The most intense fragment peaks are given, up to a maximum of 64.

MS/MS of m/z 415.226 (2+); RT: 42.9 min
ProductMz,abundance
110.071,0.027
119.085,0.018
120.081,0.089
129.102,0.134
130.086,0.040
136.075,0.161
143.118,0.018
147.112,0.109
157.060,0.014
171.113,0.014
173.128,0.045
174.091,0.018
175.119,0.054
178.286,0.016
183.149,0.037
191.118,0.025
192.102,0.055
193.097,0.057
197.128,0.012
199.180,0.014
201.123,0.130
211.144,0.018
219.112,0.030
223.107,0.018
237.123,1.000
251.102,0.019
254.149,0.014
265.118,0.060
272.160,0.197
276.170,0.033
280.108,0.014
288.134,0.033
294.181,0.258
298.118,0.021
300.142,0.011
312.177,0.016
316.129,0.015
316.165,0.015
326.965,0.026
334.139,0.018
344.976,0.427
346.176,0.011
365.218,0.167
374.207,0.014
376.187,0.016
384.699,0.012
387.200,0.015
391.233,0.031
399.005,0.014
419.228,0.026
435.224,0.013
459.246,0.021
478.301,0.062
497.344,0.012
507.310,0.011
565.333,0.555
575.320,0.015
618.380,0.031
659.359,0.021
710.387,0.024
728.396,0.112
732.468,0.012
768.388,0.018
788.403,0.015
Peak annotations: 147.112: y1, 294.181: y2, 365.218: y3, 478.301: y4, 565.333: y5, 728.396: y6, 265.118: b2, 129.102: y1-H2O, 130.086: y1-NH3, 276.170: y2-H2O, 710.387: y6-H2O, 334.139: b3-H2O, 237.123: a2, 173.128: internal SL-CO, 191.118: internal AF-CO, 201.123: internal SL, 219.112: internal AF, 223.107: internal YS-CO, 251.102: internal YS, 254.149: internal SLA-H2O, 272.160: internal SLA, 419.228: internal SLAF, 435.224: internal YSLA, 120.081: imm. F, 136.075: imm. Y
Ranked matches:
#1 TYSLAFK	0.99
PTMs: none; Calculated mass: 828.4382 Da; Cleavages seen: 6 of 6; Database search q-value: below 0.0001; Precursor neutral mass: 828.437 Da; Order not fixed by the main ion series: none

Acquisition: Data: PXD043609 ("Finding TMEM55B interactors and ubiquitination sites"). Species: Homo sapiens. Sample details: strain: U2OS; material: cells; genotype: overexpression of TMEM55B-GFP; extract: GFP immunoprecipitation, gel bands. Peptides were produced with trypsin as the protease. Instrument = Orbitrap Fusion Lumos; fragmentation = HCD.